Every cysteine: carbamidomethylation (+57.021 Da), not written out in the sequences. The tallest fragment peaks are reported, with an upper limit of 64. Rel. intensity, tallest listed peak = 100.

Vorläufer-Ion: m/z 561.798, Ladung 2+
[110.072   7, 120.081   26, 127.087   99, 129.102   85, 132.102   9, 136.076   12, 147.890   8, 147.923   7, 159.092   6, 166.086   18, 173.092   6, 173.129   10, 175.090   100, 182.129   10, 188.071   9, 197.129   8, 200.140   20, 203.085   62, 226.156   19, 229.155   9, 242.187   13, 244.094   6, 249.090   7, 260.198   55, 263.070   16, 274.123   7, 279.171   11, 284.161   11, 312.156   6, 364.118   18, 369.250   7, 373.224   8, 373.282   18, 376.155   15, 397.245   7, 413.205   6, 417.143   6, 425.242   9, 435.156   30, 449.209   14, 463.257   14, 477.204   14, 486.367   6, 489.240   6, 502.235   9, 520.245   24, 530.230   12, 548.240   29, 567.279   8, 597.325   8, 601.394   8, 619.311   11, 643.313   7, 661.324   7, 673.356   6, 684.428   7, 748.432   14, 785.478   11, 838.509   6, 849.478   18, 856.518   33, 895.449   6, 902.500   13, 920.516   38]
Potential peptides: {"AMATM(ox)DLIKL": 0.50, "AMATM(ox)DIIKL": 0.50}
These differ only by I and L, which have the same mass.
Precursor neutral mass: 1121.581 Da
Annotated peaks, assuming the first:
175.090,a2
203.085,b2
260.198,y2
920.516,y8
856.518,y8-CH4SO
435.156,internal ATM(ox)D
849.478,y7
364.118,internal TM(ox)D
373.282,y3
376.155,internal M(ox)DL
748.432,y6
477.204,internal TM(ox)DL
242.187,y2-H2O
902.500,y8-H2O
785.478,y7-CH4SO
132.102,y1
425.242,y7²⁺
601.394,y5
684.428,y6-CH4SO
274.123,b3
489.240,internal M(ox)DLI
486.367,y4

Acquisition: The sample comes from Caenorhabditis elegans. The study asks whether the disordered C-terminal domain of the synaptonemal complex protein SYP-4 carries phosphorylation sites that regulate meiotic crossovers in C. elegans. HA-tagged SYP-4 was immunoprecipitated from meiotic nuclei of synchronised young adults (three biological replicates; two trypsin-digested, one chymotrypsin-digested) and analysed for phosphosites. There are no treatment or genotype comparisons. Sample details: strain: syp-4::ha(ie29); gfp::cosa-1(meIs8); genotype: HA-tagged SYP-4, GFP-tagged COSA-1; material: meiotic nuclei from germline; time: young adult (48 hours after L1); medium: peptone-enriched nematode growth medium with E. coli OP50; treatment: bait: anti-HA antibody (SYP-4::HA); extract: anti-HA immunoprecipitation, in-gel digestion. The proteins had been digested by chymotrypsin.